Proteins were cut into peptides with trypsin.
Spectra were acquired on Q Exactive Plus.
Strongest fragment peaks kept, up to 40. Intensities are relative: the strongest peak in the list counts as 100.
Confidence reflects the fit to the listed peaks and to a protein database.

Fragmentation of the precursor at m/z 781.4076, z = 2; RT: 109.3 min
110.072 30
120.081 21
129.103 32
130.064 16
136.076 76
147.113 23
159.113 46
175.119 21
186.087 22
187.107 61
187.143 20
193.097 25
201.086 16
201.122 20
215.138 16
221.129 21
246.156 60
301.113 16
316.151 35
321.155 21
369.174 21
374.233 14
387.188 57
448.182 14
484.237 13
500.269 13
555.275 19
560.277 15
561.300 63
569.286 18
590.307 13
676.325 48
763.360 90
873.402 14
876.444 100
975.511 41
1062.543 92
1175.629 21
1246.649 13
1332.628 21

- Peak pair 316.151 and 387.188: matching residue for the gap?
  The gap amounts to 71.037; the matching residue is alanine (A) at residue mass 71.037.

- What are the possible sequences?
  SVEALSVLSN[Deamidated]SIDAR, confident

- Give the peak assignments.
    159.11 a(2)
  175.12 y(1)
  187.11 b(2)
  201.09 internal EA
  201.12 internal LS
  246.16 y(2)
  316.15 b(3)
  369.17 b(4)-H2O
  387.19 b(4)
  500.27 b(5)
  561.30 y(5)
  676.33 y(6)
  763.36 y(7)
  876.44 y(8)
  975.51 y(9)
  1062.54 y(10)
  1175.63 y(11)

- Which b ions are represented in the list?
  b2, b3, b4 and b5.

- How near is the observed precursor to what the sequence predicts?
  The mass error is +0.7 ppm, as the calculated m/z is 781.4070.